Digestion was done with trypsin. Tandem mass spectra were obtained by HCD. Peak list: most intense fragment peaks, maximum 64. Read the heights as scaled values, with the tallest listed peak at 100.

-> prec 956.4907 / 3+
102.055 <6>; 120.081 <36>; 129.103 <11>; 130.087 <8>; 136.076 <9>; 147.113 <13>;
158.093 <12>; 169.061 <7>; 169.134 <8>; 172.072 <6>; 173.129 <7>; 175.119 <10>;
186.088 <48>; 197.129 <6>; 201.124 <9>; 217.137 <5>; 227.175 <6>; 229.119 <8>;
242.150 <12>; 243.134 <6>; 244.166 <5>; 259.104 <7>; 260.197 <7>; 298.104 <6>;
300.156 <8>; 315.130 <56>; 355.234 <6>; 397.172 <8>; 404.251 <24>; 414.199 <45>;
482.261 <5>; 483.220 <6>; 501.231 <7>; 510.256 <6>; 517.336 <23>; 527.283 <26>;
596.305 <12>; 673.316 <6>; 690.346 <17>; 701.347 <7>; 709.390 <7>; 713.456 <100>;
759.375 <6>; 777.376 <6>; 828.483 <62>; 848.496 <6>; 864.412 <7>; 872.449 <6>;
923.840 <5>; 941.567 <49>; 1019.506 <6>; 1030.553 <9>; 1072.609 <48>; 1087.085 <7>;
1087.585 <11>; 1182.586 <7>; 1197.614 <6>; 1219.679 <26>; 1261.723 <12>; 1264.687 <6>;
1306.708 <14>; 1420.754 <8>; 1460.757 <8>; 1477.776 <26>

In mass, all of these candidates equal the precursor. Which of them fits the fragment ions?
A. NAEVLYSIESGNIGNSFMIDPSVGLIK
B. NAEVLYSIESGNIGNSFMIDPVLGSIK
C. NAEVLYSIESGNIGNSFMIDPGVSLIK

Option B: NAEVLYSIESGNIGNSFMIDPVLGSIK.

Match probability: 99%
Fragment annotation: 102.06 = E immonium, 120.08 = F immonium, 129.10 = y1-H2O, 130.09 = y1-NH3, 136.08 = Y immonium, 147.11 = y1, 158.09 = a2, 169.06 = b2-NH3, 169.13 = internal PV-CO, 172.07 = internal GN, 173.13 = internal SI-CO, 186.09 = b2, 197.13 = internal PV, 201.12 = internal SI, 229.12 = internal EV, 243.13 = internal IE, 259.10 = internal SGN, 260.20 = y2, 298.10 = b3-NH3, 300.16 = internal AEV, 315.13 = b3, 397.17 = b4-NH3, 404.25 = y4, 414.20 = b4, 510.26 = b5-NH3, 517.34 = y5, 527.28 = b5, 673.32 = b6-NH3, 690.35 = b6, 713.46 = y7, 759.38 = b7-H2O, 777.38 = b7, 828.48 = y8, 872.45 = b8-H2O, 941.57 = y9, 1019.51 = b9, 1072.61 = y10, 1219.68 = y11, 1306.71 = y12, 1420.75 = y13, 1460.76 = y14-NH3, 1477.78 = y14